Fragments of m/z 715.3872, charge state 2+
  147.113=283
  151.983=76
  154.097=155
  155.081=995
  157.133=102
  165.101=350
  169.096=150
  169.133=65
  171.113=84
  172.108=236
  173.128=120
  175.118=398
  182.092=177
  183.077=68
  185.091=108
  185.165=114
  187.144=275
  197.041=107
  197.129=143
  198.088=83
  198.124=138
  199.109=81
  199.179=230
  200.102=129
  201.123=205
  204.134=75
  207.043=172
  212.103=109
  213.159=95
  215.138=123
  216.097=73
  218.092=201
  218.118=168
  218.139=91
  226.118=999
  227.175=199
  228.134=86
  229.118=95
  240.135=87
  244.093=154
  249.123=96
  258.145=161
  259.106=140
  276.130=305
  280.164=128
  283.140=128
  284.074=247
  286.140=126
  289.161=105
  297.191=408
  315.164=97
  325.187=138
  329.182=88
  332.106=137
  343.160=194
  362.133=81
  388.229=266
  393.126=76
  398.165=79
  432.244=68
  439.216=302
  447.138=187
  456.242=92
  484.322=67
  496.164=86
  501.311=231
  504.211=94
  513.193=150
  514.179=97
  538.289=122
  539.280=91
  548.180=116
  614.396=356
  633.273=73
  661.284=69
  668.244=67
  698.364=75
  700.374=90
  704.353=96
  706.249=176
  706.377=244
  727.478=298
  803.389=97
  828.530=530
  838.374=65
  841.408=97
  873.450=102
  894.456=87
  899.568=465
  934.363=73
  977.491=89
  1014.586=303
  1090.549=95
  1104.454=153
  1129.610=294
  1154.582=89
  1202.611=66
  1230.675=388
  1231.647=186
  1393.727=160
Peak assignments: [(175.118, "y1 +R"), (289.161, "y2 +N"), (388.229, "y3 +V"), (501.311, "y4 +I"), (614.396, "y5 +L"), (727.478, "y6 +L"), (828.530, "y7 +T"), (899.568, "y8 +A"), (1014.586, "y9 +D"), (1129.610, "y10 +D"), (1230.675, "y11 +T"), (200.102, "b2 +QA"), (182.092, "b2-H2O"), (183.077, "b2-NH3"), (283.140, "b3-H2O"), (398.165, "b4-H2O"), (513.193, "b5-H2O"), (514.179, "b5-NH3"), (172.108, "a2"), (706.377, "p-H2O^2"), (332.106, "internal TDD")]
Sequence: QATDDATLLIVNR (confidence 99%)
Calculated mass: 1428.7573 Da; Error: +1.8 ppm; Explained intensity: 30%; Cleavages seen: 11 of 12; Protein: E3 ubiquitin-protein ligase BRE1B (RNF40, O75150); Organism: Homo sapiens; Precursor neutral mass: 1428.760 Da

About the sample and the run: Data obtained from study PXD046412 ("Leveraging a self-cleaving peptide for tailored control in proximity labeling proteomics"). Sample source (organism): Homo sapiens. Sample details: material: cells; extract: streptavidin pull-down of biotinylated proteins. The peptides come from proteins digested with trypsin. The instrument used was Q Exactive HF. Multiply charged fragments may be listed at their singly charged m/z, since the data were charge-deconvoluted.